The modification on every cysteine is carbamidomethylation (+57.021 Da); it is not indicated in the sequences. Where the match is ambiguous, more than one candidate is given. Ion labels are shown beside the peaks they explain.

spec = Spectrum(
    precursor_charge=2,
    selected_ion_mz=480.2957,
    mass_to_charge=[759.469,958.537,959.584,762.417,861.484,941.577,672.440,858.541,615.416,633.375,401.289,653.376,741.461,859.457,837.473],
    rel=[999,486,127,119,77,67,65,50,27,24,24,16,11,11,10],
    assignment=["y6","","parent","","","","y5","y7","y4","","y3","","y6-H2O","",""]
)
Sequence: TVSGK[hydroxyisobutyryl]ILR (prob. 0.90)
Mods: hydroxyisobutyrylation on K5
Chemical formula: C42H78N12O13
Theoretical neutral mass: 958.5811 Da
Mass error: -4.5 ppm
Explained intensity: 62%
Backbone bonds with an ion: 5 of 7
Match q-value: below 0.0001
Source protein: Acyl-coenzyme A synthetase ACSM5, mitochondrial (Acsm5, Q8BGA8)
Species: Mus musculus
Measured neutral mass: 958.577 Da
Order taken from the database: I6-R8

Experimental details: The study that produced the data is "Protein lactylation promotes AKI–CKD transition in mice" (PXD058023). The analysed material came from Mus musculus. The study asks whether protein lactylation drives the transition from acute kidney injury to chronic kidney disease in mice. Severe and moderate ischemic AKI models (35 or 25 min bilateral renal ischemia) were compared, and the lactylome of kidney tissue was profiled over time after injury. Sample details: material: kidney. The digest was prepared with trypsin. For these measurements the instrument was timsTOF Pro. The peak lists were processed by MaxQuant, which moves fragments of known charge to their 1+ m/z.